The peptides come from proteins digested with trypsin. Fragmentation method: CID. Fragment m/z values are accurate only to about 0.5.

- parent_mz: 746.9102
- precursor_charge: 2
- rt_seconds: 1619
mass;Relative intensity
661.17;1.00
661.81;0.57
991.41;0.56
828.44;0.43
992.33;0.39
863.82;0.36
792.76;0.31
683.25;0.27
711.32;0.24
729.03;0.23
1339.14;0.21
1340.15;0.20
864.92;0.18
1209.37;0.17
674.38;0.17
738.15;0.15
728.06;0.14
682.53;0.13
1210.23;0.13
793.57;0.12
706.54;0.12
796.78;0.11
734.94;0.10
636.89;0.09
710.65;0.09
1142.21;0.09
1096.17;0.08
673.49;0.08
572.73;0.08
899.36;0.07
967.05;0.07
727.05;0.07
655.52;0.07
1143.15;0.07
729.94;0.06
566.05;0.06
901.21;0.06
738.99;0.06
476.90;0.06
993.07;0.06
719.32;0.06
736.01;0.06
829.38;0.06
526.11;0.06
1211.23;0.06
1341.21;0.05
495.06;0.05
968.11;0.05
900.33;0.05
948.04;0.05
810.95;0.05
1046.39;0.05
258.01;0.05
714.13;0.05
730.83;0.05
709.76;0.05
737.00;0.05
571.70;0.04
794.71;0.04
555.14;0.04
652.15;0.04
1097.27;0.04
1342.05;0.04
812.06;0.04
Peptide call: RVEVAPVSEEIHK, probability 0.95
Mods: none; Calculated mass: 1491.8045 Da; Measured neutral mass: 1491.806 Da; Residues whose order the peaks leave open: R1-S8, E10-K13
Peak annotations: y4 526.11, y5 655.52, precursor-H2O++ 738.15